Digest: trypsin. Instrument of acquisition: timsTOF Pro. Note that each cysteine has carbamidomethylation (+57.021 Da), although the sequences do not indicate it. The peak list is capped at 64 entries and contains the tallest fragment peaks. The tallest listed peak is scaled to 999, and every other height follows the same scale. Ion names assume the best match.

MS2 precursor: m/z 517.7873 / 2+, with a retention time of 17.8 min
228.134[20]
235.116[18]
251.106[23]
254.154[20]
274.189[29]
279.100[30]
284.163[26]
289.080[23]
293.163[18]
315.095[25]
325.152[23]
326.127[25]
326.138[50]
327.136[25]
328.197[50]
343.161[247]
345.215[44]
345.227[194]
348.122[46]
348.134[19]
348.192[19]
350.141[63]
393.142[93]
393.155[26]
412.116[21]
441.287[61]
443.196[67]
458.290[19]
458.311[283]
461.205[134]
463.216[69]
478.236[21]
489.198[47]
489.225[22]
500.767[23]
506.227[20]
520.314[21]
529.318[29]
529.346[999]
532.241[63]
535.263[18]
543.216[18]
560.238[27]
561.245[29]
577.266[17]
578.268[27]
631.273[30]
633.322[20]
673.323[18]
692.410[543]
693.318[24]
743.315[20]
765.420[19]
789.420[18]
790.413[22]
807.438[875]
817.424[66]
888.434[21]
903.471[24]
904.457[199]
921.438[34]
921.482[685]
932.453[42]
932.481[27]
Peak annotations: y5 at 529.346, y7 at 807.438, y8 at 921.482, y6 at 692.410, y4 at 458.311, b3 at 343.161, y8-NH3 at 904.457, y3 at 345.227, internal NDY at 393.142, y4-NH3 at 441.287, b3-NH3 at 326.138, y3-NH3 at 328.197, b4-NH3 at 489.198, internal DY at 279.100, y2 at 274.189, b5-NH3 at 560.238, y8-H2O at 903.471, b3-H2O at 325.152, internal DY-CO at 251.106, y7-NH3 at 790.413, b2 at 228.134, b4 at 506.227, internal YAL at 348.192, b6-NH3 at 673.323, y7-H2O at 789.420, b5 at 577.266
Interpretation: LNDYALAVR
How sure: high
Also possible: none
PTMs: none
Theoretical neutral mass: 1033.5556 Da
Cleavages seen: 7 of 8
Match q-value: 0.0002
Neutral mass: 1033.560 Da